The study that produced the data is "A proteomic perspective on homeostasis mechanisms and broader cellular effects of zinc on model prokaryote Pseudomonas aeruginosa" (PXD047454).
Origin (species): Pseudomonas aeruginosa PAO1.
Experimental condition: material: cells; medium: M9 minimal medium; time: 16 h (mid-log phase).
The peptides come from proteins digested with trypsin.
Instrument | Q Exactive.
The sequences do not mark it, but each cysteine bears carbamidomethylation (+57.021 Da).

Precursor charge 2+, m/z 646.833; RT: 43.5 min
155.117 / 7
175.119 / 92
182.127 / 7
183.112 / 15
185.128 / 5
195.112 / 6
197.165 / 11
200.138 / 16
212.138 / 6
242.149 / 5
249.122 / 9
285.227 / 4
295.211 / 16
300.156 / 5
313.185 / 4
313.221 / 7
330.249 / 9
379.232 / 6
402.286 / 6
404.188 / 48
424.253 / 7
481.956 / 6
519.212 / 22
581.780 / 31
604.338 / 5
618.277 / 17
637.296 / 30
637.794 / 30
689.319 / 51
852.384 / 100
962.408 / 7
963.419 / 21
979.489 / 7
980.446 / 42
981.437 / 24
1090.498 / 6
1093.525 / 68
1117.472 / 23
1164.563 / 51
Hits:
1) KALQYAVDNDR, 0.99
Theoretical neutral mass: 1291.6521 Da
Explained intensity: 73%
Backbone bonds with an ion: 9 of 10
Protein match: Isocitrate dehydrogenase [NADP] (icd, Q02NB5)
Residues: 214-224
Protein's organism: Pseudomonas aeruginosa
Precursor neutral mass: 1291.651 Da
Labelled peaks:
m/z 175.119: y1
m/z 182.127: b2-18
m/z 183.112: b2-17
m/z 185.128: internal AL
m/z 200.138: b2
m/z 242.149: internal LQ
m/z 285.227: a3
m/z 295.211: b3-18
m/z 313.185: internal ALQ
m/z 313.221: b3
m/z 404.188: y3
m/z 424.253: b4-17
m/z 519.212: y4
m/z 604.338: b5
m/z 618.277: y5
m/z 689.319: y6
m/z 852.384: y7
m/z 963.419: y8-17
m/z 980.446: y8
m/z 1093.525: y9
m/z 1164.563: y10